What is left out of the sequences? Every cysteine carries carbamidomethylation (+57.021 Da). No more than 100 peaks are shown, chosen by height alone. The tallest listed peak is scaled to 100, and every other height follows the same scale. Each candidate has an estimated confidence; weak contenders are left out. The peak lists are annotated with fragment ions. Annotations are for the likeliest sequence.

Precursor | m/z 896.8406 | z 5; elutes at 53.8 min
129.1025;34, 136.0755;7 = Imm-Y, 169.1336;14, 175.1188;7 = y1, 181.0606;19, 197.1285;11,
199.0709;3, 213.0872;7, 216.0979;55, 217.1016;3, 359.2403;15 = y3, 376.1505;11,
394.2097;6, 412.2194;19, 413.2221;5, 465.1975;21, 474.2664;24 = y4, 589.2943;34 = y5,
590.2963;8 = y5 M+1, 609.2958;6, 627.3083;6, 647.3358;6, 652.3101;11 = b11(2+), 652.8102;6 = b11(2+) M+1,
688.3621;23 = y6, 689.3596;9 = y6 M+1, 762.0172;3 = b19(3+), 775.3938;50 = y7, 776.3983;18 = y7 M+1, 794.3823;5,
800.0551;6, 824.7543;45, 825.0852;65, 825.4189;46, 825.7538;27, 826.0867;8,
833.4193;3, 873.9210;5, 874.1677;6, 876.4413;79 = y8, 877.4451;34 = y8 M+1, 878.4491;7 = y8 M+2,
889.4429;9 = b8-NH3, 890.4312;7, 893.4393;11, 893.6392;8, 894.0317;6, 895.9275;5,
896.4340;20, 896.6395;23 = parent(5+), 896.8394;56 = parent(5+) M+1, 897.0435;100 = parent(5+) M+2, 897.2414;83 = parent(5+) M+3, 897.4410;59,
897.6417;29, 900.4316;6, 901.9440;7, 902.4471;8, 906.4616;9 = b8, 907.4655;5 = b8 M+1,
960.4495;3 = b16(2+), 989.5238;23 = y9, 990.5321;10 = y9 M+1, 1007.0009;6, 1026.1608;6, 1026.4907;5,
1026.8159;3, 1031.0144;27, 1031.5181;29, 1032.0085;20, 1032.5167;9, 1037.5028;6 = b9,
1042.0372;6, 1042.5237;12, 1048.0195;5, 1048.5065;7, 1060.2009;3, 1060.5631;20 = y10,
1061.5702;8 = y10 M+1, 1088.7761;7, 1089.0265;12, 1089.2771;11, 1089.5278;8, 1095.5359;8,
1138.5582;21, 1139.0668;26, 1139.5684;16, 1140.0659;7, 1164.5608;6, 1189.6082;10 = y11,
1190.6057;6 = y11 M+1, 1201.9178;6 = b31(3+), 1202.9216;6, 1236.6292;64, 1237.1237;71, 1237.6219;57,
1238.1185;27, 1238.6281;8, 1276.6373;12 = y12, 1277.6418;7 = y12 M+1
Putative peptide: KYSNSNVIMHETSQYHVQHLATFIMDKSEAITSVDDAIR selected as M+1
Certainty: 0.90
Close rivals: none in contention
Modifications: none | Monoisotopic mass: 4478.1635 Da | Backbone bonds with an ion: 16 of 38 | Source protein: Epidermal growth factor receptor kinase substrate 8-like protein 2 (EPS8L2, Q9H6S3) | Location: 38-76 | Observed mass: 4479.167 Da (M+1 peak) | Order not fixed by the main ion series: K1-I8, H10-E11, T12-H16, V17-H19, L20-K27, A37-I38

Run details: The sample was sourced from Homo sapiens. Protease used: trypsin. The technique used to fragment the peptides was HCD.